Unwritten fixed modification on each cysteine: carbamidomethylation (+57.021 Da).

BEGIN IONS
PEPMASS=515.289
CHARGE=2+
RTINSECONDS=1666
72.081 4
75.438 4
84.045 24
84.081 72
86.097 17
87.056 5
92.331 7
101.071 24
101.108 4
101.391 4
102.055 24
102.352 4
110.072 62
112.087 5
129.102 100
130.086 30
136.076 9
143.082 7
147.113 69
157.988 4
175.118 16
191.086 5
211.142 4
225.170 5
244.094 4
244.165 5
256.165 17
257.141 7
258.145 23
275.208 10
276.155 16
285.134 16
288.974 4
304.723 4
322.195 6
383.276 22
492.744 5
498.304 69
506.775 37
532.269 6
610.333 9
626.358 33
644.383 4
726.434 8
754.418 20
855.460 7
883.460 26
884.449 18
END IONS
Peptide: RLLDQQEK - 0.99
Modified residues: none
Elemental formula: C43H76N14O15
Calculated mass: 1028.5615 Da
Explained intensity: 71%
Cleavages seen: 5 of 7
From protein: Solute carrier family 38 member 10 (Slc38a10, Q5I012)
Position in protein: 711-718
Observed mass: 1028.563 Da
Order not shown by the fragments: R1-L3
Annotation:
m/z 84.045: Imm-E-H2O
m/z 84.081: Imm-K-NH3
m/z 86.097: Imm-L/I
m/z 101.071: Imm-Q
m/z 101.108: Imm-K
m/z 102.055: Imm-E
m/z 112.087: Imm-R-NH3
m/z 129.102: y1-H2O
m/z 130.086: y1-NH3
m/z 147.113: y1
m/z 244.094: DQ internal
m/z 258.145: y2-H2O
m/z 276.155: y2
m/z 383.276: b3
m/z 498.304: b4
m/z 506.775: prec-NH3^2+
m/z 532.269: y4
m/z 626.358: b5
m/z 754.418: b6
m/z 855.460: y7-H2O
m/z 883.460: b7

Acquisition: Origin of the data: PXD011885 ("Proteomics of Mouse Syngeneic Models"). Origin (species): Mus musculus. Sample conditions: strain: 4T1; tumor type: breast cancer; extract: membrane-enriched fraction. Proteins were subjected to digestion with trypsin. Acquired on Q Exactive with HCD.